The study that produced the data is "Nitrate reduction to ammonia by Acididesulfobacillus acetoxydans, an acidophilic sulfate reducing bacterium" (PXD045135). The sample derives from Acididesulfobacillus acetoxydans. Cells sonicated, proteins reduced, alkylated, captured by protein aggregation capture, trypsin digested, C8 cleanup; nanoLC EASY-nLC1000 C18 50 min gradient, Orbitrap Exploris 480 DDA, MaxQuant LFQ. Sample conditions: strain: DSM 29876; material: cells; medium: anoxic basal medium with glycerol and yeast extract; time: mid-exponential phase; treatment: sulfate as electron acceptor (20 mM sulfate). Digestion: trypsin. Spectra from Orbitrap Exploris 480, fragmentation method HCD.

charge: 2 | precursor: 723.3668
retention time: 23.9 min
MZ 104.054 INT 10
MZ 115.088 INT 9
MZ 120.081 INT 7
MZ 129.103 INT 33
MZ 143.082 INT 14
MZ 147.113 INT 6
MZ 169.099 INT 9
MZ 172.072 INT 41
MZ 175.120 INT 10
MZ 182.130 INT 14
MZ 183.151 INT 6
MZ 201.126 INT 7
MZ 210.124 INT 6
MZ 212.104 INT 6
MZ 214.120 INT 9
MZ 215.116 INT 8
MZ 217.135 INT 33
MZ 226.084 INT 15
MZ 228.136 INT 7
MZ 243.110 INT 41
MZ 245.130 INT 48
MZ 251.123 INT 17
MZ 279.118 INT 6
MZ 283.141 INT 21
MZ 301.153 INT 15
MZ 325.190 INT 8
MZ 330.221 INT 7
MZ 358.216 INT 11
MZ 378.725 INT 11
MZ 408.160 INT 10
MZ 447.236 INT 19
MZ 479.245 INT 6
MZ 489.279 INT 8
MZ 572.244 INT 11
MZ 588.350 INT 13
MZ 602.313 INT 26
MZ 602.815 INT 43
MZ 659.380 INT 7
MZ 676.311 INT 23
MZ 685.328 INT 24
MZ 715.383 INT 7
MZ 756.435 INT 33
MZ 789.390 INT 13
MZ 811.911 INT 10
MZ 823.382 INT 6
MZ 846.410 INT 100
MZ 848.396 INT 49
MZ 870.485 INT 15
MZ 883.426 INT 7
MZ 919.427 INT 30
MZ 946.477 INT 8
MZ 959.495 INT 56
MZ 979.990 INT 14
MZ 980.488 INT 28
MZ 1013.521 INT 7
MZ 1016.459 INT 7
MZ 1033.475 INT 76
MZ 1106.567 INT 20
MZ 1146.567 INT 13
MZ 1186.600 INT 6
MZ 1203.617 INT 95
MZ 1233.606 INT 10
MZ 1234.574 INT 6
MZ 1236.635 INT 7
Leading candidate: NGAPFIGLNDSGGAR
Posterior probability: 0.99
Competing matches: nothing close
Calculated mass: 1444.7059 Da; Mass error: +9.1 ppm; Explained intensity: 39%; From protein: Acetyl-CoA carboxylase (DEACI_2480, A0A8S0WZ59); Measured neutral mass: 1444.719 Da; Order not shown by the fragments: N1-G2, N9-D10, S11-A14
What each peak is:
immonium F 120.081
b2 172.072
y1 175.120
a3 215.116
b3-NH3 226.084
b3 243.110
int(PFI) 358.216
y5 447.236
y12++ 602.313
y7 676.311
y8 789.390
y9 846.410
y10 959.495
y11 1106.567
y12-NH3 1186.600
y12 1203.617